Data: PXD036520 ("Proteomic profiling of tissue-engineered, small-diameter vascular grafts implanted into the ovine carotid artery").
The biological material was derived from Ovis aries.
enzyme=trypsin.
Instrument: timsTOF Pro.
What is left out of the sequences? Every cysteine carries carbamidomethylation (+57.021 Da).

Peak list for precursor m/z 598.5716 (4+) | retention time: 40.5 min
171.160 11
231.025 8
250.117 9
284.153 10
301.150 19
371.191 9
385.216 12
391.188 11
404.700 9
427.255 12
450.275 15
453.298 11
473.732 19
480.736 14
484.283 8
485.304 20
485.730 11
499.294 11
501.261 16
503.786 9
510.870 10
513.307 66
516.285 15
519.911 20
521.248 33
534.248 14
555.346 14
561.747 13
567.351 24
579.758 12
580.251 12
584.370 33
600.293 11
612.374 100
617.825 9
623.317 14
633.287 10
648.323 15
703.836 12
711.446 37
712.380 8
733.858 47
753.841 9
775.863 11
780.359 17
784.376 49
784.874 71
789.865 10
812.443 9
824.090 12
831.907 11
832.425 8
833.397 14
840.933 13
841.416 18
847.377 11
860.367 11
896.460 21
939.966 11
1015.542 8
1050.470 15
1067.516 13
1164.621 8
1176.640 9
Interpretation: KGDIVVVLTGWRPGSGFTNTMR
P(correct): 0.90
PTMs: none
Elemental formula: C106H171N31O30S
Calculated monoisotopic mass: 2390.2529 Da
Precursor mass error: +1.8 ppm
Bond coverage: 9 of 21
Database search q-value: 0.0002
Neutral mass: 2390.257 Da
Order taken from the database: K1-D3, I4-V5, G10-R12, G14-T18, N19-R22
Annotated peaks: 301.15 -> b3, 404.70 -> y7-H2O++, 427.26 -> internal DIVV, 485.73 -> y9++, 501.26 -> internal TGWR, 513.31 -> b5, 521.25 -> y4, 534.25 -> y10++, 612.37 -> b6, 711.45 -> b7, 733.86 -> y13++, 775.86 -> y14-NH3++, 784.38 -> y14++, 784.87 -> y14++ M+1, 831.91 -> y15-H2O++, 832.43 -> y15-NH3++, 840.93 -> y15++, 1050.47 -> y10-NH3, 1067.52 -> y10